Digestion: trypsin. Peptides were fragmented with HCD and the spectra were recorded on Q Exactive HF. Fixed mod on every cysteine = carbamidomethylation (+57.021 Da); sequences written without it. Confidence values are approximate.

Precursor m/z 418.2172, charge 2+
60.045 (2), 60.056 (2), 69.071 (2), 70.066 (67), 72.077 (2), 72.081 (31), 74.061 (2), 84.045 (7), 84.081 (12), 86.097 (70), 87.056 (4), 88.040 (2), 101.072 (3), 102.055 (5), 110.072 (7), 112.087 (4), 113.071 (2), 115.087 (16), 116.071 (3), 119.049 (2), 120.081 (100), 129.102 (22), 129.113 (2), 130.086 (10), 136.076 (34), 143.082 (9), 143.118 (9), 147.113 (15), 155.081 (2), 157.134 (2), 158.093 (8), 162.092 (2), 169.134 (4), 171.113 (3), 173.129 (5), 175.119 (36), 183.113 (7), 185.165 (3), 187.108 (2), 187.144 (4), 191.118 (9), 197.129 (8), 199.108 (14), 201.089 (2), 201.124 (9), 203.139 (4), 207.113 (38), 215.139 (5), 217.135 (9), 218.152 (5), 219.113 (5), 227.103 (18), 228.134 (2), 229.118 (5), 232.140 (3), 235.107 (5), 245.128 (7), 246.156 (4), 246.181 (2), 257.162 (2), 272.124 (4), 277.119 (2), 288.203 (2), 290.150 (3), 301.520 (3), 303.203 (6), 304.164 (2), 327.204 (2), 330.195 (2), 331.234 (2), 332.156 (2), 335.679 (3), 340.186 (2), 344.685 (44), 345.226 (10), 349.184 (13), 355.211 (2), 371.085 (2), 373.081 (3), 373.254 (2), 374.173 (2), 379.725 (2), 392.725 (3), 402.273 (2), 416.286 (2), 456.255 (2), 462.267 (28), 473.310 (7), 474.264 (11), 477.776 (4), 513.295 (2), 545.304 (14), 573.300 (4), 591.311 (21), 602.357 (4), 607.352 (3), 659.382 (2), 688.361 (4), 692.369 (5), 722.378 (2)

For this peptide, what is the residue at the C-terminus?
The residue is arginine (R).

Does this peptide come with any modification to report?
Negative.

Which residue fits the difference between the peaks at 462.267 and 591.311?
Peak-to-peak difference 129.044; matches glutamate (E), residue mass 129.043.

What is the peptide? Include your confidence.
FPEISSR [90%]

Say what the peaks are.
175.119 is y1, 349.184 is y3, 462.267 is y4, 591.311 is y5, 688.361 is y6, 344.685 is y6(2+), 245.128 is b2, 374.173 is b3, 158.093 is y1-NH3, 332.156 is y3-NH3, 573.300 is y5-H2O, 335.679 is y6-H2O(2+), 217.135 is a2, 173.129 is internal IS-CO, 183.113 is internal IS-H2O, 199.108 is internal PE-CO, 201.124 is internal IS, 227.103 is internal PE, 340.186 is internal PEI, 60.045 is imm S, 70.066 is imm P, 84.045 is imm E-H2O, 86.097 is imm L/I, 102.055 is imm E, 112.087 is imm R-NH3, 120.081 is imm F, 129.113 is imm R